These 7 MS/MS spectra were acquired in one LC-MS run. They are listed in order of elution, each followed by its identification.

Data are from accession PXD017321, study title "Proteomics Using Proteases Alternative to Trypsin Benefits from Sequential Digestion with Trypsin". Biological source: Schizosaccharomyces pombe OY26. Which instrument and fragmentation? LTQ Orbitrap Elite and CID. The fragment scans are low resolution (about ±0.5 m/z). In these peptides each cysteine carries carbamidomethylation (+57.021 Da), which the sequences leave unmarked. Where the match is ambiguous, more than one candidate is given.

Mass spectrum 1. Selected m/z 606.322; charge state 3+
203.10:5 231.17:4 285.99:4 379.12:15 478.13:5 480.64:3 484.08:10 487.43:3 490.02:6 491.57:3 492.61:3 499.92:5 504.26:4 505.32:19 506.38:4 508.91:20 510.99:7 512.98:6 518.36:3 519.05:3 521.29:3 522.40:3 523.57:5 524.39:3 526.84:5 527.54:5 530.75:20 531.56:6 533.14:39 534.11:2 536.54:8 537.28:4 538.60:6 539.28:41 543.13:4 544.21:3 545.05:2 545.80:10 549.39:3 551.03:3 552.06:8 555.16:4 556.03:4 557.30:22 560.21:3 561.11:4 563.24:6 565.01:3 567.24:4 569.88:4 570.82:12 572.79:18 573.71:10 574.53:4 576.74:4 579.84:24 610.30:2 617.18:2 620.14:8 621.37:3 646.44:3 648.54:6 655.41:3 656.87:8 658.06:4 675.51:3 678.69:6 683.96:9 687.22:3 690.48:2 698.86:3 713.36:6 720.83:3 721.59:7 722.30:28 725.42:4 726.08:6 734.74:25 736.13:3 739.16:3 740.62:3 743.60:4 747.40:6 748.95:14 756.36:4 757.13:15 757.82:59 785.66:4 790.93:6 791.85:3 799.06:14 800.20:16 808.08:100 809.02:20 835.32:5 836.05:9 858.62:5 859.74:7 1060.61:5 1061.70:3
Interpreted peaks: y5 (505.32); y6 +D (620.14); y7++ +H (379.12); y13++ (722.30); y14++ +A (757.82); y15++ +T (808.08); y15+++ (539.28); y16+++ +T (572.79); b2 +TT (203.10); b10 (1060.61); b10++ (530.75); b12++ +HD (656.87); b15++ +KAS (800.20); y15-H2O++ (799.06); y5 13C (506.38); b10 13C (1061.70)
Top hit: TTTASKRVSKHDKASAE, secure
Intensity explained: 41%
Cleavages seen: 8 of 16
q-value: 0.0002

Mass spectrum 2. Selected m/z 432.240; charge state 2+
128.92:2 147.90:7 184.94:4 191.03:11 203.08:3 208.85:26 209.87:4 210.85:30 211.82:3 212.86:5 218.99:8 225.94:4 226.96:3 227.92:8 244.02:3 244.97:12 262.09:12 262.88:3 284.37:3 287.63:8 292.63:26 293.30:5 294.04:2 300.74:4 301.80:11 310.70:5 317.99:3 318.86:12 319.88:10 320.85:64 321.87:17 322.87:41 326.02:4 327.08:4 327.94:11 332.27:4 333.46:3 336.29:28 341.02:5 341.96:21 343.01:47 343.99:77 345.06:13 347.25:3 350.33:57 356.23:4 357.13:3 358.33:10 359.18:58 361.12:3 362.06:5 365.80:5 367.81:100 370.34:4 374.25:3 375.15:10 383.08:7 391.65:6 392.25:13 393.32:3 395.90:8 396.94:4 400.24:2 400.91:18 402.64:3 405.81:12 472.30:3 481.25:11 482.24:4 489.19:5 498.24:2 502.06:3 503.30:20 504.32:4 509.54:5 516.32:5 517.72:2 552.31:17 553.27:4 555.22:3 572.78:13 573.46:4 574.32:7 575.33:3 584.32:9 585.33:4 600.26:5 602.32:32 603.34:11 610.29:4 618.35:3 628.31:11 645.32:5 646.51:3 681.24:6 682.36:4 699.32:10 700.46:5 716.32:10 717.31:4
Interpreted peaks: y2 +NE (262.09); y3 +V (361.12); y4 +K (489.19); y5 +R (645.32); b2 +FA (218.99); b3 +R (375.15); b4 +K (503.30); b5 +V (602.32); y5-NH3 (628.31); b5-H2O (584.32); a2 (191.03); a3 (347.25); y6++ or b6++ (359.18); b6-NH3 or y6-NH3 (699.32); y6 or b6 (716.32); b4 13C (504.32); b5 13C (603.34)
Top hit: FARKVNE, secure
Intensity explained: 19%
Cleavages seen: 4 of 6
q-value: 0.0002

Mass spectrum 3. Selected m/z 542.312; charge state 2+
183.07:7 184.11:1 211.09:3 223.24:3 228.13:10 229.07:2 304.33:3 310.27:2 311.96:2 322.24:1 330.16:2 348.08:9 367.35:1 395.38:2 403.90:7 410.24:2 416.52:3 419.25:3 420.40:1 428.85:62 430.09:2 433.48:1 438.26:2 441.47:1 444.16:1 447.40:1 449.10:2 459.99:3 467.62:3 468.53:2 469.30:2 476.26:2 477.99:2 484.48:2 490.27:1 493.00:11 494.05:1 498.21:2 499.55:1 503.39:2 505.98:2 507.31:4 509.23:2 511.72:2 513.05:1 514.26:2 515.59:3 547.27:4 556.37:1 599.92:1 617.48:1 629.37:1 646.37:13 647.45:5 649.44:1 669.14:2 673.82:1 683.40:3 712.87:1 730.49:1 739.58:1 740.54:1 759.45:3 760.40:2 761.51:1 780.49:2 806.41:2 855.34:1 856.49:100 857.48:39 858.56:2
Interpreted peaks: y2 +RE (304.33); y3 +D (419.25); y4 +Q (547.27); y5 +V (646.37); y6 +I (759.45); y7 +P (856.49); y7++ (428.85); y8++ +K (493.00); b2 +VK (228.13); b2-NH3 (211.09); y7 13C (857.48)
Top hit: VKPIVQDRE, secure
Intensity explained: 67%
Cleavages seen: 7 of 8
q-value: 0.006

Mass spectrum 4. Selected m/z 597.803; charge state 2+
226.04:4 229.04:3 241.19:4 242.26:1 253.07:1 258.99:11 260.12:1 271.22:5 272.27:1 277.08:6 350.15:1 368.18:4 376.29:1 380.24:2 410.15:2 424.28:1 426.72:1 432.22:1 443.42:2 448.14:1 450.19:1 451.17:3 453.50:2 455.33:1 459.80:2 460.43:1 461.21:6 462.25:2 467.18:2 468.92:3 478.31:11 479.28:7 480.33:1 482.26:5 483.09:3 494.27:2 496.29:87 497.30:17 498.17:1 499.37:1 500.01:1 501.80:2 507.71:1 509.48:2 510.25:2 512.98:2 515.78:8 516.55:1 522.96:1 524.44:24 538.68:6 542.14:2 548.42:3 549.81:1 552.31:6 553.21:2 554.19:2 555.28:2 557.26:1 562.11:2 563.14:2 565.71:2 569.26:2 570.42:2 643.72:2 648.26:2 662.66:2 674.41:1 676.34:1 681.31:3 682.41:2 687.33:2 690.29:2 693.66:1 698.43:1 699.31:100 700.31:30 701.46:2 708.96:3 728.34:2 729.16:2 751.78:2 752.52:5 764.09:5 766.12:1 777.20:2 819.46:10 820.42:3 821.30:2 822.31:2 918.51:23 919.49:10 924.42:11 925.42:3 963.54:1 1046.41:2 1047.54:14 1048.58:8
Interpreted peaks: y2 +EE (277.08); y6 (699.31); y8 +PQ (924.42); b3 +KAA (271.22); b4 +P (368.18); b5 +Q (496.29); b7 +PP (690.29); b8 +E (819.46); b9 +V (918.51); b10 +E (1047.54); b10++ (524.44); y6-H2O (681.31); b5-H2O (478.31); b5 13C (497.30); y6 13C (700.31); b8 13C (820.42); b9 13C (919.49); y8 13C (925.42)
Top hit: KAAPQPPEVEE, secure
Intensity explained: 66%
Cleavages seen: 7 of 10
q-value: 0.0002

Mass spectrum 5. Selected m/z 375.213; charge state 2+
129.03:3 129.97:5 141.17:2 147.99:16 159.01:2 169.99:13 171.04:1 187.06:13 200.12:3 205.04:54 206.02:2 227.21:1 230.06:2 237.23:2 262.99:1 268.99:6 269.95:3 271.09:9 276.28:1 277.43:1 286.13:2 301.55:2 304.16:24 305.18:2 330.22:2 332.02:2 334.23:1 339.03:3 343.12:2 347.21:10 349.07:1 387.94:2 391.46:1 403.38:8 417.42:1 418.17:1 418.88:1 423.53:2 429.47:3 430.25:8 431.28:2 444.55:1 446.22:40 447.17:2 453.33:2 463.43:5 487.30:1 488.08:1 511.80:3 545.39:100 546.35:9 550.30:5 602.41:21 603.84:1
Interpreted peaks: y1 +E (147.99); y2 +G (205.04); y3 +V (304.16); y4 +V (403.38); y5 +F (550.30); b2 +KA (200.12); b3 +F (347.21); b4 +V (446.22); b5 +V (545.39); b6 +G (602.41); y1-H2O (129.97); y2-H2O (187.06); y3-H2O (286.13); b4 13C (447.17); b5 13C (546.35)
Top hit: KAFVVGE, secure
Intensity explained: 76%
Cleavages seen: 5 of 6
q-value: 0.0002

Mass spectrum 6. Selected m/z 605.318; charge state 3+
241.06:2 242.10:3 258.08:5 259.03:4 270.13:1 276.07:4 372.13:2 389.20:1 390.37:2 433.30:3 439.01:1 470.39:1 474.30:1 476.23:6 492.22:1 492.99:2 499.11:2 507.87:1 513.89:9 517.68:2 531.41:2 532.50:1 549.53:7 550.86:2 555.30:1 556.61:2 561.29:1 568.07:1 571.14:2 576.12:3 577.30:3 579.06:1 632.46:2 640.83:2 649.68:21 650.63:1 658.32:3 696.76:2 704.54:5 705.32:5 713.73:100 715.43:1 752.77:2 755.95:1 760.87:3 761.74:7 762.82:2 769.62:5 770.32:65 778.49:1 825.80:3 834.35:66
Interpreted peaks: y2 +QE (276.07); b8++ (492.99); b9++ +L (549.53); b11++ +AE (649.68); b12++ +Q (713.73); b13++ +L (770.32); b13+++ (513.89); b14++ +Q (834.35); y2-H2O (258.08); a2 (242.10)
Top hit: LRKQSQENLAEQLQE, secure
Intensity explained: 75%
Cleavages seen: 6 of 14
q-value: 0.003

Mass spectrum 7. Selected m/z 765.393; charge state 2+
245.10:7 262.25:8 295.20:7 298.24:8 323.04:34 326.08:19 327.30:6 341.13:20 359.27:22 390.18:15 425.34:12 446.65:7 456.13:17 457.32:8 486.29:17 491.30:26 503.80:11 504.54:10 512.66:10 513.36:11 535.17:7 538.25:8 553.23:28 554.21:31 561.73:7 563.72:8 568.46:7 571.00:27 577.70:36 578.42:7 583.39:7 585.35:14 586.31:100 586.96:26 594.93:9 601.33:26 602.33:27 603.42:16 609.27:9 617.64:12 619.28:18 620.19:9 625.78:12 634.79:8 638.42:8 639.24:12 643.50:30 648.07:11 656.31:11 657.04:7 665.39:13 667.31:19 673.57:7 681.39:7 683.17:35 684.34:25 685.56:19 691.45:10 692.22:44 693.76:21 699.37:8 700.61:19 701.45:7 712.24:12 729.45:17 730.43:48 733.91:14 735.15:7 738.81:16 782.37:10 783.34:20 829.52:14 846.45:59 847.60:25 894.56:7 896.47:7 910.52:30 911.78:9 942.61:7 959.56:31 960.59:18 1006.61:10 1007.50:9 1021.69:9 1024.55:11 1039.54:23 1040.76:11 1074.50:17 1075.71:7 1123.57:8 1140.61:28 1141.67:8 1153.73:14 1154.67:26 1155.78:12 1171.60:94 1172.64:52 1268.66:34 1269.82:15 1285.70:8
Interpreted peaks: y2 +NE (262.25); y3 +K (390.18); y4 +T (491.30); y5 +Q (619.28); y7 +VK (846.45); y8 +I (959.56); y9 +D (1074.50); y9++ (538.25); y10 +P (1171.60); y10++ (586.31); y11 +N (1285.70); y11++ (643.50); b3 +(ac)-TTN (359.27); b4 +P (456.13); b7 +DIV (783.34); b9 +KQ (1039.54); b10 +T (1140.61); b11 +K (1268.66); y5-H2O (601.33); y8-NH3 (942.61); b3-H2O (341.13); b5-H2O (553.23); b5-NH3 (554.21); b6-NH3 (667.31); b8-NH3 (894.56); b10-NH3 (1123.57); y5 13C (620.19); y7 13C (847.60); y8 13C (960.59); b10 13C (1141.67); y10 13C (1172.64); b11 13C (1269.82)
Top hit: (ac)-TTNPDIVKQTKNE, secure
Intensity explained: 46%
Cleavages seen: 10 of 12
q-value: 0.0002